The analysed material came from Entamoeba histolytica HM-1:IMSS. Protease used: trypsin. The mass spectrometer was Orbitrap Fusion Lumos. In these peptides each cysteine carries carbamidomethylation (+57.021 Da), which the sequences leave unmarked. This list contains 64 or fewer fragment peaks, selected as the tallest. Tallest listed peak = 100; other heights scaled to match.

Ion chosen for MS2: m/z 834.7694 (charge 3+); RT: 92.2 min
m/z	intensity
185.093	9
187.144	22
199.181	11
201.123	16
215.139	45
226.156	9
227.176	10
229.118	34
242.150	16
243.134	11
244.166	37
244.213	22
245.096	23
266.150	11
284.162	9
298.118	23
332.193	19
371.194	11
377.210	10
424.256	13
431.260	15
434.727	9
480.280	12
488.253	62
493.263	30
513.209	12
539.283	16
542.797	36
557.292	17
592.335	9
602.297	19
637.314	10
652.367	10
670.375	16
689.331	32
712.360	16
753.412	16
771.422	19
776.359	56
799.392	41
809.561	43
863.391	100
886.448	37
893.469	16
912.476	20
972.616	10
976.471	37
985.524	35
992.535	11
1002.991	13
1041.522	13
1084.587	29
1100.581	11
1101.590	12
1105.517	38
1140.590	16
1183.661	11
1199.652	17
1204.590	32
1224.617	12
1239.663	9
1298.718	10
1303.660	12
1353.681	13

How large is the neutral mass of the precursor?
Using (m/z − 1.00728) × 3, the mass is 2501.286 Da.

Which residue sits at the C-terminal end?
K, that is, lysine.

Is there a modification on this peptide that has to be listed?
Yes, record oxidation on M22.

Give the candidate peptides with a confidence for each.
{"ITPSVSSVITDVVVELSSSNPM(+15.99)PK": "high"}

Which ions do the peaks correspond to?
m/z 185.093: int PS
m/z 187.144: a2
m/z 201.123: int LS
m/z 215.139: b2
m/z 226.156: y2-H2O
m/z 229.118: int VE
m/z 243.134: int EL
m/z 244.166: y2
m/z 245.096: int PM(+15.99)
m/z 266.150: int PSV-H2O
m/z 284.162: int PSV
m/z 371.194: int PSVS
m/z 424.256: y4-CH4SO
m/z 480.280: b5-H2O
m/z 488.253: y4
m/z 557.292: int PSVSSV
m/z 602.297: y5
m/z 689.331: y6
m/z 712.360: y7-CH4SO
m/z 753.412: b8-H2O
m/z 771.422: b8
m/z 776.359: y7
m/z 799.392: y8-CH4SO
m/z 863.391: y8
m/z 912.476: y9-CH4SO
m/z 976.471: y9
m/z 1041.522: y10-CH4SO
m/z 1100.581: b11
m/z 1101.590: b11 M+1
m/z 1105.517: y10
m/z 1140.590: y11-CH4SO
m/z 1199.652: b12
m/z 1204.590: y11
m/z 1239.663: y12-CH4SO
m/z 1298.718: b13
m/z 1303.660: y12

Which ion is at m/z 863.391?
The m/z 863.391 peak is y8, meaning the last 8 residues (SSSNPMPK), charge 1+.